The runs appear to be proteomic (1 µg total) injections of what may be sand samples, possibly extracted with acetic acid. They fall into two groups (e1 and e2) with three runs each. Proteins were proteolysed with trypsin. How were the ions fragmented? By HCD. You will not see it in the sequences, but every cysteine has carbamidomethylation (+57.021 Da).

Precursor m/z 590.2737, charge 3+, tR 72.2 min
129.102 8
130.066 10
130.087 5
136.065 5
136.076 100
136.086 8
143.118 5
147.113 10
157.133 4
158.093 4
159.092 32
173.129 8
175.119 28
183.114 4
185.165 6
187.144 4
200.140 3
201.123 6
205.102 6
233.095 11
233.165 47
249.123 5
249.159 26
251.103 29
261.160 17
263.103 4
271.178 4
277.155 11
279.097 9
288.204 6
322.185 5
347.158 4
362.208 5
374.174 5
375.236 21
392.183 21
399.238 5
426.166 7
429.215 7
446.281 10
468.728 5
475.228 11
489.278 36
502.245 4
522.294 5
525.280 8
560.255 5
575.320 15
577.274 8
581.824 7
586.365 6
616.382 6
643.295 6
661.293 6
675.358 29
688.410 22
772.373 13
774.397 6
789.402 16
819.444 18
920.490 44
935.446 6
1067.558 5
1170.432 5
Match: YLDYFDYNWNSLR (confidence 99%)
Molecular formula: C84H109N19O24; Mass error: +5.6 ppm; Cleavages seen: 8 of 12; Precursor neutral mass: 1767.799 Da
Matched peaks: y(1) 175.12, y(2) 288.20, y(3) 375.24, y(4) 489.28, y(5) 675.36, y(6) 789.40, b(2) 277.16, b(3) 392.18, y(1)-NH3 158.09, y(2)-NH3 271.18, y(6)-NH3 772.37, y(7)-NH3 935.45, b(3)-H2O 374.17, a(2) 249.16, SL-CO internal 173.13, SL-H2O internal 183.11, SL internal 201.12, DY-CO internal 251.10, FD internal 263.10, DY internal 279.10, DYF internal 426.17, immonium Y 136.08, immonium W 159.09